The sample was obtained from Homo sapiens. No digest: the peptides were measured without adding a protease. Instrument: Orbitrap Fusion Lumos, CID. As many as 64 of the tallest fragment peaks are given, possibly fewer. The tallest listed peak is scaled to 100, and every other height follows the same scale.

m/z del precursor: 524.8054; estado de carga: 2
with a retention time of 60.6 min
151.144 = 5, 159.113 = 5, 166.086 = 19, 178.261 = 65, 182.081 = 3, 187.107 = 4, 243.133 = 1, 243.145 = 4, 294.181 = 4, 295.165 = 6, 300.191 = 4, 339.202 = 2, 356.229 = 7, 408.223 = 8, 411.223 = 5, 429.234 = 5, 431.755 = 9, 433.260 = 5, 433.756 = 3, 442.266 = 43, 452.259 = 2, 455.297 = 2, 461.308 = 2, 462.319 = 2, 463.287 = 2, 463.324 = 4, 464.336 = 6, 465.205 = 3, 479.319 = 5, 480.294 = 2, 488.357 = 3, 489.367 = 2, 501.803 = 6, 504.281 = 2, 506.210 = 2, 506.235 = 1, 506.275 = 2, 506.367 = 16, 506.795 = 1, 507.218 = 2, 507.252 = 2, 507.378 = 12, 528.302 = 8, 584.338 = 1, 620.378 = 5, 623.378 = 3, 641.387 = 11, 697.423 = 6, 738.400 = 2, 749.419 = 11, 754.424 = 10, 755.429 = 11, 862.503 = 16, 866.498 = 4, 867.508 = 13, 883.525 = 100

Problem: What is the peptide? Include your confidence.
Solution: SVIEVINKF [0.99]

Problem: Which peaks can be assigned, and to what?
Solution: b8 at 883.53; b8++ at 442.27; y1 at 166.09; y7 at 862.50; b7 at 755.43; b6 at 641.39; y6 at 749.42; y7++ at 431.76; y3 at 408.22; b5 at 528.30; internal-INK at 356.23; b8-H2O++ at 433.26; b4 at 429.23; a2 at 159.11; y5 at 620.38; b4-H2O at 411.22; b3 at 300.19; b2 at 187.11; y2 at 294.18; internal-NK at 243.15; b8-NH3 at 866.50; b8-NH3++ at 433.76; b6-H2O at 623.38; y4-NH3 at 504.28; internal-VINK at 455.30; b7-NH3 at 738.40; internal-IE at 243.13

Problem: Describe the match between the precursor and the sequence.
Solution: Calculated m/z 524.8055 implies an error of -0.2 ppm.

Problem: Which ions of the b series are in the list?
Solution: b2, b3, b4, b5, b6, b7 and b8.

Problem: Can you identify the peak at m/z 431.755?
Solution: You are looking at y7++ at m/z 431.755, which corresponds to the last 7 residues (IEVINKF), charge 2+.

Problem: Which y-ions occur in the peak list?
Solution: y1, y2, y3, y5, y6 and y7.